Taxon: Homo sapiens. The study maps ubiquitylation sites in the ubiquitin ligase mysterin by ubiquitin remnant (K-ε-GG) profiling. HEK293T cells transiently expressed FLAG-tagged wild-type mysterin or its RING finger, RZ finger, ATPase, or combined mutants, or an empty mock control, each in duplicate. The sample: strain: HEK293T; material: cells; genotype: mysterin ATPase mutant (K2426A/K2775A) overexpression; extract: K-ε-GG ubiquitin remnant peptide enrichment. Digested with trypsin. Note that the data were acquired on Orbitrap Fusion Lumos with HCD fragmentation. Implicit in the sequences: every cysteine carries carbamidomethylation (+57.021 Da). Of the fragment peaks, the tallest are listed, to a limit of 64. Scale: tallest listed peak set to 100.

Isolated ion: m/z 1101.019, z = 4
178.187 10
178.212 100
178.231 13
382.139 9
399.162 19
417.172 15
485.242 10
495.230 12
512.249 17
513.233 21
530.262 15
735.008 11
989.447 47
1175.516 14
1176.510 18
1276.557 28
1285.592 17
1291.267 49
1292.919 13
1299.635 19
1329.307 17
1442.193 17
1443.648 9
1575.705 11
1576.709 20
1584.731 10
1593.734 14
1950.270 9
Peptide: SGNSALPQDPLHPGCPENLEGILTNDVGK[GG]TGEPQSDQQMR
Conf.: 0.60
Alternatives: -
Identified fragments:
ion	m/z
y34+++	1291.267
y8	989.447
y11	1276.557
b6-NH3	513.233
y13 isotope	1576.709
b5-H2O	399.162
y10 isotope	1176.510
b28++	1442.193
b6-H2O	512.249
b6	530.262
b5	417.172
y10	1175.516
y8++	495.230
y13	1575.705